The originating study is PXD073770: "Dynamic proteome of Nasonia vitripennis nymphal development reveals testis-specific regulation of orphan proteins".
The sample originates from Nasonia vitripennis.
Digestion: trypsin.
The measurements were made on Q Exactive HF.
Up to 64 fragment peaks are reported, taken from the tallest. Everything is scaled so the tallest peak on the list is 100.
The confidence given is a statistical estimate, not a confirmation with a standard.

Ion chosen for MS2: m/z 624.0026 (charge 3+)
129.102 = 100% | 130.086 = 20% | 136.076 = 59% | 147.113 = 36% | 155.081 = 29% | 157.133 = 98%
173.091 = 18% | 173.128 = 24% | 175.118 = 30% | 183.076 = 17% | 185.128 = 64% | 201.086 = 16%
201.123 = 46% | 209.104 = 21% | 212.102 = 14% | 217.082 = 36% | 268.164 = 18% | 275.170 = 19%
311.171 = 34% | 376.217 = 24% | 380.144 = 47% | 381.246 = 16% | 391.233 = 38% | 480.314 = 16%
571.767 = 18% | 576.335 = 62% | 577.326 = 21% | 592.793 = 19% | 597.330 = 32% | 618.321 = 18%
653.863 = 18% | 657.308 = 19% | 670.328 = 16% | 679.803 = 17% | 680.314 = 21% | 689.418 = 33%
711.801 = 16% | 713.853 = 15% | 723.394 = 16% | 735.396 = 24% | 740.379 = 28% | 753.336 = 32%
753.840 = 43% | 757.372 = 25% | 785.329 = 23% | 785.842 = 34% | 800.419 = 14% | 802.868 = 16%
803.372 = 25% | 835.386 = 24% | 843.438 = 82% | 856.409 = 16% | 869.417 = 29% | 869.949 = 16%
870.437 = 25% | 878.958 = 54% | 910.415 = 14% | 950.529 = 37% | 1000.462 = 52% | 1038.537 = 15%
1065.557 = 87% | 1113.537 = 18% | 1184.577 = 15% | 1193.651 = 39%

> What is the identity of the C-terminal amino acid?
It is lysine (K).

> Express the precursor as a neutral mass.
First m/z − 1.00728, then × 3: 1868.986 Da.

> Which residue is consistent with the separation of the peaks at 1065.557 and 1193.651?
gap=128.094; residue=lysine (K); residue mass=128.095

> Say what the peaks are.
  129.102 y(1)-H2O
  130.086 y(1)-NH3
  136.076 imm Y
  147.113 y(1)
  157.133 a(2)
  185.128 b(2)
  201.123 y(2)-NH3
  217.082 internal SE
  275.170 y(3)
  376.217 y(4)
  380.144 internal SEY
  576.335 y(6)
  597.330 y(12)++
  618.321 prec-NH3+++
  689.418 y(7)
  735.396 y(14)++
  843.438 y(16)++
  869.949 y(17)-H2O++
  870.437 y(17)-NH3++
  878.958 y(17)++
  950.529 y(10)
  1065.557 y(11)
  1193.651 y(12)

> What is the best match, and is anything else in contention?
IASEYLKDGGFLSLTGAK (0.99)
Probably co-isolated: EAGVSLEALMESNHLNR/3 at m/z 623.97, with y(1) 175.118, b(2) 201.086, y(6) 740.379, b(8) 757.372, y(7) 869.417, y(8) 1000.462, y(10) 1184.577